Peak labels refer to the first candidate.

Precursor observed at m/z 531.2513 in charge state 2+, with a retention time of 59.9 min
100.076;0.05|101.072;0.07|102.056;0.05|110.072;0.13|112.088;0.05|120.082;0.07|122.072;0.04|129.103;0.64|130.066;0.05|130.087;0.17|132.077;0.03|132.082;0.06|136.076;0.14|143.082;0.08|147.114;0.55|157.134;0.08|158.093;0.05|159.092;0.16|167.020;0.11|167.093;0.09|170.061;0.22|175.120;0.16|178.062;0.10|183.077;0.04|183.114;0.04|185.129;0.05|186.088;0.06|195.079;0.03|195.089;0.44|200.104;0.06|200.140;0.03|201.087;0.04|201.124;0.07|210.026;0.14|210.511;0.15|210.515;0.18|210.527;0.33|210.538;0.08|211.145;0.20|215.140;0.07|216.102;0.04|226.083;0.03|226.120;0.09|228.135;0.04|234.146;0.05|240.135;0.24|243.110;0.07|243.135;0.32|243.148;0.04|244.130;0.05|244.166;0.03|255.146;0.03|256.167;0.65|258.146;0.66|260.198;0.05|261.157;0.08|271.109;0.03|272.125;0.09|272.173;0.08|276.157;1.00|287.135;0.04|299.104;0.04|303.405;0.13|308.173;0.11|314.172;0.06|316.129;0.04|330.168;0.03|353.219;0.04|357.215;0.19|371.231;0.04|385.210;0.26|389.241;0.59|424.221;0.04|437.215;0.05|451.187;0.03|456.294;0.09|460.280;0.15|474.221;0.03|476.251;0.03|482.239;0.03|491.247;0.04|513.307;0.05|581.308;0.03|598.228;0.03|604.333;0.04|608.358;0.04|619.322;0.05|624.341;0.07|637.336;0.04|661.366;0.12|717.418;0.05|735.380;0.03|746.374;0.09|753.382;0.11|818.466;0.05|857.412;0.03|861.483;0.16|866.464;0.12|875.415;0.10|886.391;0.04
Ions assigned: 129.103 = y1-H2O, 389.241 = y3, 147.114 = y1, 130.087 = y1-NH3, 159.092 = immonium W, 875.415 = y7, 746.374 = y6, 260.198 = y2, 102.056 = immonium E, 371.231 = y3-H2O, 316.129 = b2, 857.412 = y7-H2O
Suggested sequence: WENNEEIK 95%
Modifications: none; Share of listed intensity explained: 21%; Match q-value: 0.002

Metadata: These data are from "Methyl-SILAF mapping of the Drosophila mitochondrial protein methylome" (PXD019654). The sample comes from Drosophila melanogaster. The study maps mitochondrial protein methylation in Drosophila larvae using stable isotope labelling of amino acids in flies (methyl-SILAF) on holidic food. These runs appear to test whether folate species contribute methyl groups to proteins: larvae were fed heavy-labelled serine and total lysates were compared with a background run. Digest: trypsin. Ion dissociation was performed by HCD.